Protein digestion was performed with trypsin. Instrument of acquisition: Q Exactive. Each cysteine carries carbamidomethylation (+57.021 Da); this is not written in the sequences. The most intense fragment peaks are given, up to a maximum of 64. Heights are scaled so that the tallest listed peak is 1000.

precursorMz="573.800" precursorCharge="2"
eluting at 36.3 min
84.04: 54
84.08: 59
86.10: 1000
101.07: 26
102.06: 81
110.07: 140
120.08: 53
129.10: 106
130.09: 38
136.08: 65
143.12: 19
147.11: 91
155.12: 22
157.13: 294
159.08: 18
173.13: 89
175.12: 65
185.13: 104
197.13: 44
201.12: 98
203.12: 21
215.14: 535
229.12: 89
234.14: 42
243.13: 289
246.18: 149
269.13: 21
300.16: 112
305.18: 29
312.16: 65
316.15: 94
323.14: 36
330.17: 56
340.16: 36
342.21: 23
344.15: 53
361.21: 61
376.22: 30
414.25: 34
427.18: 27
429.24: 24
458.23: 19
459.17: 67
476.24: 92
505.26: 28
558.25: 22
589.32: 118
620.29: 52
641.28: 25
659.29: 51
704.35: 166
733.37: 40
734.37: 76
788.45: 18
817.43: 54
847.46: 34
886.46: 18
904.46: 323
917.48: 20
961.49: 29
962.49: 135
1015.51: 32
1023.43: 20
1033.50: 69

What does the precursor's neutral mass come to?
(m/z − 1.00728) × 2 = 1145.585 Da.

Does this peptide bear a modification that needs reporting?
No, there is none to report.

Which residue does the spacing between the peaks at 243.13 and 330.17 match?
They sit 87.04 apart, and that matches serine (S) (residue mass 87.03).

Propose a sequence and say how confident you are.
1) LESLDIDDVK: near certain, 99%

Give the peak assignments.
{"84.04": "immonium E-H2O", "84.08": "immonium K-NH3", "86.10": "immonium L/I", "102.06": "immonium E", "129.10": "y1-H2O+", "130.09": "y1-NH3+", "147.11": "y1+", "173.13": "int. SL-CO", "201.12": "int. SL", "215.14": "a2+", "229.12": "int. LD", "243.13": "b2+", "246.18": "y2+", "312.16": "b3-H2O+", "316.15": "int. SLD", "330.17": "b3+", "342.21": "int. LDI", "344.15": "int. DID", "361.21": "y3+", "429.24": "int. SLDI", "458.23": "y4-H2O+", "459.17": "int. DIDD", "476.24": "y4+", "589.32": "y5+", "704.35": "y6+", "817.43": "y7+", "886.46": "y8-H2O+", "904.46": "y8+", "1033.50": "y9+"}